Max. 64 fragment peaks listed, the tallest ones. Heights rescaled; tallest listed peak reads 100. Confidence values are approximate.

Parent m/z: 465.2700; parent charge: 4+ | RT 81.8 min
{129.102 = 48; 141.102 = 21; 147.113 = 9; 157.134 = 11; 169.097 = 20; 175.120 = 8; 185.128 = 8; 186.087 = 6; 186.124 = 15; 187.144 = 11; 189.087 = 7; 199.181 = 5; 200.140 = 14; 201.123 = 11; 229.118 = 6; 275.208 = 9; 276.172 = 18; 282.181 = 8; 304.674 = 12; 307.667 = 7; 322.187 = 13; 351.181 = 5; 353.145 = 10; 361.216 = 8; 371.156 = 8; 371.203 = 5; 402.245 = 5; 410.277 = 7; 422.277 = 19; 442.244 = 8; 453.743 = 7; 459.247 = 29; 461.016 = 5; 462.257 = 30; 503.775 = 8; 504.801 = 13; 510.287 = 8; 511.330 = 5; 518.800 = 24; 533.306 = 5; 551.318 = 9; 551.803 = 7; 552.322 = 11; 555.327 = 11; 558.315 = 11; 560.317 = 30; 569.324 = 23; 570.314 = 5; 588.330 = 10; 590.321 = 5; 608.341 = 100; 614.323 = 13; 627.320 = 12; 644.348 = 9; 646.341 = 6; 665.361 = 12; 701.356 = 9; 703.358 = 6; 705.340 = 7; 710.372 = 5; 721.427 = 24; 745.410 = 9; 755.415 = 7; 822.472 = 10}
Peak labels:
y1 +K: 147.11
y2 +K: 275.21
y3 +F: 422.28
y4 +E: 551.32
y5 +G: 608.34
y5++: 304.67
y6 +I: 721.43
y6++: 361.22
y7 +T: 822.47
y10++ +PAL: 552.32
y16+++: 558.32
b1 +[Carbamidomethyl]-K: 186.12
b3 +GQ: 371.20
b4 +A: 442.24
b6 +GQ: 627.32
b7 +K: 755.42
b9++ +PA: 462.26
b10++ +L: 518.80
b11++ +T: 569.32
y1-H2O: 129.10
y4-H2O: 533.31
b9-NH3++: 453.74
b10-NH3++: 510.29
b11-H2O++: 560.32
precursor-NH3++++: 461.02
internal PA-CO: 141.10
internal AL-CO: 157.13
internal PA: 169.10
internal AL: 185.13
internal GQ: 186.09
internal FK: 276.17
internal PAL: 282.18
internal KPAL: 410.28
ID: [Carbamidomethyl]-KGQAGQKPALTIGEFKK
Conf.: 0.50
Alternatives: K[Carbamidomethyl]GQAGQKPALTIGEFKK (0.25)
Measured neutral mass: 1857.051 Da

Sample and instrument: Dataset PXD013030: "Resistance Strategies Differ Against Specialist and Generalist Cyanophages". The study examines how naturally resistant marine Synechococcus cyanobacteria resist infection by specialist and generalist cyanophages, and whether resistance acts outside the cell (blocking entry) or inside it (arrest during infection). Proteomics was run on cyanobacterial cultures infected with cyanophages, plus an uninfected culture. The sample: organism: Synechococcus; treatment: cyanophage infection. Proteins were proteolysed with trypsin. For these measurements the instrument was Q Exactive and fragmentation was done by HCD.